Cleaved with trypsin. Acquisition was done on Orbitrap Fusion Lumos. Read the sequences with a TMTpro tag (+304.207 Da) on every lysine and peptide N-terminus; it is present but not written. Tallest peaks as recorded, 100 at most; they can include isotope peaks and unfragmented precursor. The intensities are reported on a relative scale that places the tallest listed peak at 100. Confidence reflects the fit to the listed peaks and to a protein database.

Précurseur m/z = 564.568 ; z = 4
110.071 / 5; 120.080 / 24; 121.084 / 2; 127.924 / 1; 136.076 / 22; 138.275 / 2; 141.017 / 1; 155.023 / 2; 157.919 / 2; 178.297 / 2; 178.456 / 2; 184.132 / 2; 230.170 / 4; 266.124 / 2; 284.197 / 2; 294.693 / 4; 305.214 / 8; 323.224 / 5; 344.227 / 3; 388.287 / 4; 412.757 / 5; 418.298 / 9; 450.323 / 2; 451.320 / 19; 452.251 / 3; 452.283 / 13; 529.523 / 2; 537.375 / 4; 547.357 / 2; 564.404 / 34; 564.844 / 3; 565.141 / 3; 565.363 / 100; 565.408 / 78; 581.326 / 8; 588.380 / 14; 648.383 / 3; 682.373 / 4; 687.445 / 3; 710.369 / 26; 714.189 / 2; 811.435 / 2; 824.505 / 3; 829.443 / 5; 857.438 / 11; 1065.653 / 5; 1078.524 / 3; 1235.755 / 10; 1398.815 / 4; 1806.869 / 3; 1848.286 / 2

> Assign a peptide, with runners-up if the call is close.
1) FEEFYGLLQHVHK	99%

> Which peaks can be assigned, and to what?
110.07	imm(H)
120.08	imm(F)
121.08	imm(F) isotope
136.08	imm(Y)
266.12	QH internal
284.20	GLL internal
294.69	y2++
305.21	tag ion
344.23	y3++
412.76	y4++
451.32	y1
452.28	b1
581.33	b2
588.38	y2
682.37	a3
687.45	y3
710.37	b3
824.51	y4
829.44	a4
857.44	b4
1065.65	y6
1235.76	y8
1398.82	y9

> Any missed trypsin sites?
None were missed.

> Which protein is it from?
Partitioning defective 6 homolog beta (Pard6b, Q9JK83), residues 40 to 52.

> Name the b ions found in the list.
b1, b2, b3 and b4.